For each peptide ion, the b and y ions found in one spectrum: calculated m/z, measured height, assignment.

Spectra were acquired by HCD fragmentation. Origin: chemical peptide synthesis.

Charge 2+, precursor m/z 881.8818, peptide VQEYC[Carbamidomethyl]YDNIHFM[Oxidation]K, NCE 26
147.113|80 <y1>
228.134|1000 <b2>
294.148|190 <y2>
357.177|700 <b3>
441.217|360 <y3>
520.240|150 <b4>
578.276|510 <y4>
622.265|70 <y9++>
680.271|110 <b5>
691.360|110 <y5>
703.797|140 <y10++>
768.318|410 <y11++>
805.403|240 <y6>
808.829|30 <b12++>
832.348|310 <y12++>
843.334|30 <b6>
920.429|250 <y7>
958.361|110 <b7>
1083.493|400 <y8>
1185.488|110 <b9>
1243.523|540 <y9>
1322.547|150 <b10>
1406.587|350 <y10>
1469.615|30 <b11>
1535.629|390 <y11>

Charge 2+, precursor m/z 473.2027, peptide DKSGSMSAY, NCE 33
182.081|1000 <y1>
244.129|80 <b2>
253.118|160 <y2>
331.161|50 <b3>
475.215|70 <b5>
606.255|80 <b6>
693.287|80 <b7>
764.324|70 <b8>

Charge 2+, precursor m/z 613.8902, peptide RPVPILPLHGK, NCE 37
147.113|90 <y1>
204.134|410 <y2>
338.729|50 <b6++>
341.193|550 <y3>
353.230|70 <b3>
387.255|40 <b7++>
454.277|50 <y4>
512.327|100 <b9++>
540.837|50 <b10++>
551.330|180 <y5>
563.366|190 <b5>
676.450|650 <b6>
773.503|80 <b7>
874.551|40 <y8>
886.587|1000 <b8>
1023.646|160 <b9>
1070.672|50 <y10>

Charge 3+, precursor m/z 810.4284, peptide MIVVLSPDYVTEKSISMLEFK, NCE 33
147.113|100 <y1>
245.132|1000 <b2>
294.181|310 <y2>
344.200|610 <b3>
423.224|90 <y3>
443.269|150 <b4>
536.308|70 <y4>
556.353|30 <b5>
667.348|40 <y5>
754.380|130 <y6>
787.910|100 <y13++>
845.424|30 <y14++>
867.464|50 <y7>
893.950|340 <y15++>
937.466|280 <y16++>
954.496|170 <y8>
994.008|150 <y17++>
1043.542|70 <y18++>
1082.591|120 <y9>
1093.077|50 <y19++>
1211.634|70 <y10>
1312.682|200 <y11>
1411.750|50 <y12>
1786.893|10 <y15>

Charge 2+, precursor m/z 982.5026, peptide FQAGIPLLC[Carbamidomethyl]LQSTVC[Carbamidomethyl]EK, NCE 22
276.134|160 <b2>
347.171|50 <b3>
404.193|100 <b4>
436.186|60 <y3>
517.277|830 <b5>
535.254|30 <y4>
614.330|20 <b6>
723.334|50 <y6>
724.368|220 <y12++>
727.414|50 <b7>
780.910|20 <y13++>
840.498|90 <b8>
851.393|40 <y7>
964.477|50 <y8>
1000.528|30 <b9>
1113.613|30 <b10>
1124.507|140 <y9>
1237.592|70 <y10>
1241.671|20 <b11>
1447.728|1000 <y12>
1528.819|20 <b14>
1617.834|30 <y14>
1688.871|20 <y15>

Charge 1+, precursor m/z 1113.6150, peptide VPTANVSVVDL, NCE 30
197.128|80 <b2>
298.176|70 <b3>
346.197|30 <y3>
369.213|140 <b4>
483.256|1000 <b5>
582.325|540 <b6>
669.357|310 <b7>
768.425|290 <b8>
867.493|130 <b9>
982.520|110 <b10>

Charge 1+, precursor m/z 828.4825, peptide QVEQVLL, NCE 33
132.102|20 <y1>
228.134|450 <b2>
245.186|80 <y2>
344.254|20 <y3>
357.177|1000 <b3>
485.235|490 <b4>
584.304|300 <b5>
697.388|60 <b6>

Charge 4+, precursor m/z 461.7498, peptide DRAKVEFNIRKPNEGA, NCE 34
147.076|500 <y2>
236.137|70 <b4++>
272.135|240 <b2>
285.672|370 <b5++>
343.172|270 <b3>
350.193|160 <b6++>
410.563|250 <b10+++>
423.727|310 <b7++>
442.751|50 <y8++>
453.261|170 <b11+++>
471.267|1000 <b4>
480.749|90 <b8++>
485.612|60 <b12+++>
487.215|80 <y5>
499.773|120 <y9++>
501.276|40 <y13+++>
523.627|170 <b13+++>
537.291|80 <b9++>
566.641|160 <b14+++>
570.336|110 <b5>
573.307|460 <y10++>
585.648|130 <b15+++>
615.341|210 <b10++>
637.828|550 <y11++>
679.389|100 <b11++>
687.362|160 <y12++>
699.378|140 <b6>
771.411|80 <y7>
998.538|40 <y9>
1145.606|40 <y10>

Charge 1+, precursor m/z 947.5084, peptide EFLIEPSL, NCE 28
219.134|280 <y2>
277.118|470 <b2>
316.187|1000 <y3>
390.202|770 <b3>
445.229|210 <y4>
503.286|300 <b4>
558.313|20 <y5>
632.329|230 <b5>
671.397|20 <y6>
729.382|10 <b6>
816.414|10 <b7>

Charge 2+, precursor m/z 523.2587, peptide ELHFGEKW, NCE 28
205.097|640 <y1>
243.134|80 <b2>
333.192|160 <y2>
380.193|460 <b3>
402.195|1000 <y6++>
421.214|70 <b7++>
458.737|190 <y7++>
462.235|90 <y3>
519.256|280 <y4>
527.261|130 <b4>
584.283|50 <b5>
666.325|370 <y5>
713.325|200 <b6>
803.383|210 <y6>
841.420|240 <b7>

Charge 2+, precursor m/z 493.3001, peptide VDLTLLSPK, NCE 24
147.113|110 <y1>
215.103|550 <b2>
244.166|360 <y2>
328.187|130 <b3>
331.198|740 <y3>
386.252|130 <y7++>
429.234|120 <b4>
444.282|270 <y4>
542.318|60 <b5>
557.366|340 <y5>
655.403|100 <b6>
658.413|610 <y6>
771.497|1000 <y7>
886.524|680 <y8>

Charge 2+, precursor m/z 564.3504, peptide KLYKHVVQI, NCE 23
242.186|50 <b2>
260.160|300 <y2>
359.229|80 <y3>
434.774|70 <b7++>
498.803|1000 <b8++>
500.303|130 <y8++>
533.345|70 <b4>
595.356|100 <y5>
769.472|140 <b6>
868.540|420 <b7>
886.515|220 <y7>
999.599|190 <y8>

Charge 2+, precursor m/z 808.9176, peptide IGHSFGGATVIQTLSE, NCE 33
148.060|240 <y1>
235.092|1000 <y2>
308.172|250 <b3>
348.177|110 <y3>
364.180|10 <b8++>
395.204|190 <b4>
414.704|170 <b9++>
449.224|80 <y4>
464.238|380 <b10++>
520.780|160 <b11++>
542.272|140 <b5>
577.283|70 <y5>
584.809|80 <b12++>
599.294|70 <b6>
635.333|150 <b13++>
656.315|80 <b7>
690.367|20 <y6>
727.352|260 <b8>
828.400|390 <b9>
927.468|830 <b10>
1040.552|530 <b11>
1168.611|150 <b12>
1269.659|60 <b13>
1382.743|10 <b14>

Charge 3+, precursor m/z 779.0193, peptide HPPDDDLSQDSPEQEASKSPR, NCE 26
235.119|179 <b2>
359.204|36 <y3>
451.738|36 <y8++>
564.786|214 <y10++>
608.302|179 <y11++>
645.368|71 <y6>
773.361|1000 <y14++>
774.410|36 <y7>
790.337|71 <b7>
902.469|36 <y8>
1050.969|250 <y19++>
1099.496|179 <y20++>
1120.454|71 <b10>
1128.564|107 <y10>
1207.486|71 <b11>